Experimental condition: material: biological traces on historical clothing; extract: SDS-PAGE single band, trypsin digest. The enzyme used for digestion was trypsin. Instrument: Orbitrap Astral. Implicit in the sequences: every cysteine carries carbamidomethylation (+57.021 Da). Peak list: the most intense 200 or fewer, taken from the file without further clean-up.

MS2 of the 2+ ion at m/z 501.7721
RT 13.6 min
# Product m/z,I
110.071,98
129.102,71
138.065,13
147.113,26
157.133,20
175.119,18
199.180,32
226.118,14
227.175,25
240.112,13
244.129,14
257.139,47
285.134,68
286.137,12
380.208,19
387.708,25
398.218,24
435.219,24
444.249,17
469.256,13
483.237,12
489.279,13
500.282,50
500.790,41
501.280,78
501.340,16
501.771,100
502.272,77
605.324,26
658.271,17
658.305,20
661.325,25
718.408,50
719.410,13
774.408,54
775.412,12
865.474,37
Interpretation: HFIAVSSNK (near certain, 99%)
Modified residues: none
Calculated monoisotopic mass: 1001.5294 Da
Precursor error: +0.2 ppm
Share of listed intensity explained: 58%
Bonds covered: 6 of 8
Order not fixed by the main ion series: S6-N8
Ions assigned: 501.771: p++, 110.071: immonium H, 502.272: p++ isotope, 129.102: y1-H2O, 285.134: b2, 718.408: y7, 257.139: a2, 865.474: y8, 605.324: y6, 147.113: y1, 398.218: b3, 435.219: y4, 380.208: b3-H2O, 244.129: y2-NH3, 469.256: b4, 719.410: y7 isotope, 286.137: b2 isotope